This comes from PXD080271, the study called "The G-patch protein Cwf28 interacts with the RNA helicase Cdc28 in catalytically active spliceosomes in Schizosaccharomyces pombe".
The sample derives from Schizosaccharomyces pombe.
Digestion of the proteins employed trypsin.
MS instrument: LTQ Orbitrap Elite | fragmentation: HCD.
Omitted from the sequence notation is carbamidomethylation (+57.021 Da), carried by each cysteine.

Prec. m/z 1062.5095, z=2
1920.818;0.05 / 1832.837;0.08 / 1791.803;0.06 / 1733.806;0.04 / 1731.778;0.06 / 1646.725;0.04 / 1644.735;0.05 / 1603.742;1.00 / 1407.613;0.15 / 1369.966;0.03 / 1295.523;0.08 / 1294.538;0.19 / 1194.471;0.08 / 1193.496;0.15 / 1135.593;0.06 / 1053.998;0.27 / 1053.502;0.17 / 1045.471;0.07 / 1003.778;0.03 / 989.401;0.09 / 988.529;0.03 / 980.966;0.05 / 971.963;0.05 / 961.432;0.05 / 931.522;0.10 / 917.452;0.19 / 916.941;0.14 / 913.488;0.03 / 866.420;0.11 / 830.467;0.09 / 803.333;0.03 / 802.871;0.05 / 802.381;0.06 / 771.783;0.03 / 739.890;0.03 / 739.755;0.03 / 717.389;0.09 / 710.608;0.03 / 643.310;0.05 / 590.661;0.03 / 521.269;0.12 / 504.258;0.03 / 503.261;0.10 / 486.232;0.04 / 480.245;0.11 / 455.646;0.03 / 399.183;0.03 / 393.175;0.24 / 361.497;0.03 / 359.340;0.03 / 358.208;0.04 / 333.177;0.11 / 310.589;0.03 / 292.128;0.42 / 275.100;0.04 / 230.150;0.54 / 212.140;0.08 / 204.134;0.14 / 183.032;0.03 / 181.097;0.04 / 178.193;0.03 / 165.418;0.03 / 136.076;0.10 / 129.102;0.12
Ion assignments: 204.134 = y(2) | 333.177 = y(3) | 480.245 = y(4) | 643.310 = y(5) | 803.333 = y(6) | 989.401 = y(8) | 1193.496 = y(10) | 1294.538 = y(11) | 1407.613 = y(12) | 1603.742 = y(14) | 802.381 = y(14)^2 | 866.420 = y(15)^2 | 916.941 = y(16)^2 | 980.966 = y(17)^2 | 292.128 = b(2) | 393.175 = b(3) | 521.269 = b(4) | 717.389 = b(6) | 830.467 = b(7) | 931.522 = b(8) | 988.529 = b(9) | 1135.593 = b(10) | 129.102 = y(1)-18 | 971.963 = y(17)-18^2 | 275.100 = b(2)-17 | 503.261 = b(4)-18 | 1053.502 = precursor-18^2 | 1053.998 = precursor-17^2 | 212.140 = int(TK-18) | 230.150 = int(TK) | 358.208 = int(QTK) | 136.076 = imm Y
Top candidate: YQTKPVLTGFGECYFEGK
Chance of being right: 99%
Other candidates: n/a
Theoretical neutral mass: 2123.0034 Da
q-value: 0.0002
Neutral mass: 2123.004 Da
Order not fixed by the main ion series: P5-V6, G11-E12, G17-K18